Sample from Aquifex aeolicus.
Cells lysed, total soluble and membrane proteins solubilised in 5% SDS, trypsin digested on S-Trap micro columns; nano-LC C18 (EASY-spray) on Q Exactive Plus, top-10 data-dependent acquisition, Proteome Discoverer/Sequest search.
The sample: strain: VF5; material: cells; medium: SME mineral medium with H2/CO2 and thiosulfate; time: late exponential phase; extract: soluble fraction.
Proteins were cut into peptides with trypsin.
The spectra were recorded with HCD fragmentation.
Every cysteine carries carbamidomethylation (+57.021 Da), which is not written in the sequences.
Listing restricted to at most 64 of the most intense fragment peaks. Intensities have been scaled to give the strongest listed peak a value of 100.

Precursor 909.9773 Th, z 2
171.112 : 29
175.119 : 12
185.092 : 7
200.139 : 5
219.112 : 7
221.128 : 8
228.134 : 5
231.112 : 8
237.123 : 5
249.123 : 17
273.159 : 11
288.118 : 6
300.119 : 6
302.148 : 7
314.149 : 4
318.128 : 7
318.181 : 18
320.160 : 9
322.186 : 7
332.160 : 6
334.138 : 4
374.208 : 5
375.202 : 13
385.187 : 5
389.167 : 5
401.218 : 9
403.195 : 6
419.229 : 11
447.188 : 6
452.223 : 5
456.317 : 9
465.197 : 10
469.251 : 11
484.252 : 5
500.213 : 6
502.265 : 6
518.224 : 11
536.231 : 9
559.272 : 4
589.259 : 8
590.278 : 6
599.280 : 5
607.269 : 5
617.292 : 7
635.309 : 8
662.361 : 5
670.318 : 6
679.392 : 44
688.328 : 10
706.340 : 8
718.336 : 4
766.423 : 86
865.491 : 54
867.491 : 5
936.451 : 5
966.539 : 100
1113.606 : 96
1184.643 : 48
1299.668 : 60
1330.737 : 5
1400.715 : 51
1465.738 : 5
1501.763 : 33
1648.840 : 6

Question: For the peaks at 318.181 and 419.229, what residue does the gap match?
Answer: The gap equals 101.048 and corresponds to threonine (T), which has a residue mass of 101.048.

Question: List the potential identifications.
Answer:
1. VAFTTDAFTVSPIFFR, 99%

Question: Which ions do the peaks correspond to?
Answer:
171.112,b2
175.119,y1
185.092,SP internal
219.112,AF internal
221.128,FT-28 internal
231.112,FT-18 internal
249.123,FT internal
288.118,TDA internal
300.119,TTD-18 internal
302.148,AFT-18 internal
318.128,TTD internal
318.181,b3
320.160,AFT internal
322.186,y2
334.138,DAF internal
389.167,TTDA internal
401.218,b4-18
419.229,b4
452.223,y3-17
465.197,FTTD internal
469.251,y3
502.265,b5-18
617.292,b6-18
662.361,y5-17
679.392,y5
688.328,b7-18
706.340,b7
766.423,y6
865.491,y7
936.451,b9-18
966.539,y8
1113.606,y9
1184.643,y10
1299.668,y11
1400.715,y12
1501.763,y13
1648.840,y14

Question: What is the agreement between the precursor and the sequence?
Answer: We calculate m/z 909.9749, so the error is +2.7 ppm.

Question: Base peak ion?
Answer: The identity of the m/z 966.539 peak is y8: the last 8 residues (TVSPIFFR), charge 1+.

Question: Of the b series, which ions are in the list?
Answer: b2, b3, b4 and b7.